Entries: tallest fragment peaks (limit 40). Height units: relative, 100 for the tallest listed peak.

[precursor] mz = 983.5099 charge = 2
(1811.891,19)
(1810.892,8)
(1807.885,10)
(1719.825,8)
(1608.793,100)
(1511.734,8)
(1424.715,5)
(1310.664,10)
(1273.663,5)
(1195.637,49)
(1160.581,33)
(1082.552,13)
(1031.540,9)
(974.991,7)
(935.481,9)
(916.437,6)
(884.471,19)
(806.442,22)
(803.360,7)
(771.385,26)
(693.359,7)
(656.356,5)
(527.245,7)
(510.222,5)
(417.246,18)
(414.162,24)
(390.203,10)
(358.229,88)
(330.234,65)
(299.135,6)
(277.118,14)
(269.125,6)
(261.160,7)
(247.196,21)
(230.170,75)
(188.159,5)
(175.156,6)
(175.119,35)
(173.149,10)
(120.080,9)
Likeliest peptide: [+229.1629]-QPSNDLFEIFEIER
Probability: 99%
Close rivals: none found
Elemental formula: C86[13C]4H137N20[15N]O28; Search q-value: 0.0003
Annotated peaks: y1 +R = 175.119, y3 +IE = 417.246, y5 +FE = 693.359, y6 +I = 806.442, y7 +E = 935.481, y8 +F = 1082.552, y9 +L = 1195.637, y10 +D = 1310.664, y11 +N = 1424.715, y12 +S = 1511.734, y13 +P = 1608.793, b1 +[+229.1629]-Q = 358.229, b4 +PSN = 656.356, b5 +D = 771.385, b6 +L = 884.471, b7 +F = 1031.540, b8 +E = 1160.581, b9 +I = 1273.663, a1 = 330.234, precursor-NH3 2+ = 974.991, LF internal = 261.160, FE internal = 277.118, PSN internal = 299.135, LFE internal = 390.203, PSND internal = 414.162, PSNDL internal = 527.245, imm(F) = 120.080, whole tag = 230.170

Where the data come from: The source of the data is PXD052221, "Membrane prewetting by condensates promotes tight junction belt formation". The sample derives from Canis lupus familiaris. Experimental condition: strain: MDCK-II. Peptides were generated by digestion with trypsin. The measurements were made on Orbitrap Fusion Lumos.